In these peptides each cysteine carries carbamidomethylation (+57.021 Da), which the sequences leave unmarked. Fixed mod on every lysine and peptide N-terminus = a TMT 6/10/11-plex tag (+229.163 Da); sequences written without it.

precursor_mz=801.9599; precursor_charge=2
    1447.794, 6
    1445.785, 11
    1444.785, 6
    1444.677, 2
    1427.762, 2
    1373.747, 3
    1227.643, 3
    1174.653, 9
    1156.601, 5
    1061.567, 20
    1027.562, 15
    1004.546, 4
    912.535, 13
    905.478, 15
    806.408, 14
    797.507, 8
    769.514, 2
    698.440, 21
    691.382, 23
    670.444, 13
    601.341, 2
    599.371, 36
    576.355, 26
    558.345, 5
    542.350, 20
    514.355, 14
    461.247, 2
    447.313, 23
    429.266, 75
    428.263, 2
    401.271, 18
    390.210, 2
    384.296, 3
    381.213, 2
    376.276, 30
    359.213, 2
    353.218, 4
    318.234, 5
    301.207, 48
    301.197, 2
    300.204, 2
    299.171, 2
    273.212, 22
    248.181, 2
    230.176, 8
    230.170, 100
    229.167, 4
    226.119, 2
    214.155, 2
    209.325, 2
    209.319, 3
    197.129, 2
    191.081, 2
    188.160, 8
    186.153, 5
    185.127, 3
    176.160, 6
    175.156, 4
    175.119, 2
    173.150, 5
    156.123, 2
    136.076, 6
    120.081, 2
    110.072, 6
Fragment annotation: 376.276 (y1 +K); 447.313 (y2 +A); 576.355 (y3 +E); 691.382 (y4 +D); 806.408 (y5 +D); 905.478 (y6 +V); 1004.546 (y7 +V); 1061.567 (y8 +G); 1174.653 (y9 +I); 301.207 (b1 +A); 429.266 (b2 +Q); 542.350 (b3 +I); 599.371 (b4 +G); 698.440 (b5 +V); 797.507 (b6 +V); 912.535 (b7 +D); 1027.562 (b8 +D); 1156.601 (b9 +E); 1227.643 (b10 +A); 558.345 (y3-H2O); 273.212 (a1); 401.271 (a2); 514.355 (a3); 670.444 (a5); 769.514 (a6); 299.171 (QIG internal); 230.170 (intact tag)
Putative peptide: AQIGVVDDEAK
Confidence: secure
Other possibilities: nothing close
Share of listed intensity explained: 81% | Bonds covered: 10 of 10 | Measured neutral mass: 1601.905 Da | Order not fixed by the main ion series: none

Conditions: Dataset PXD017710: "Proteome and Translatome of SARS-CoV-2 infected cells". Organism: Homo sapiens. Sample conditions: run type: fraction series; material: cells; fraction: 2. Enzyme used for proteolysis: trypsin. Tandem mass spectra were obtained on Q Exactive HF by means of HCD fragmentation.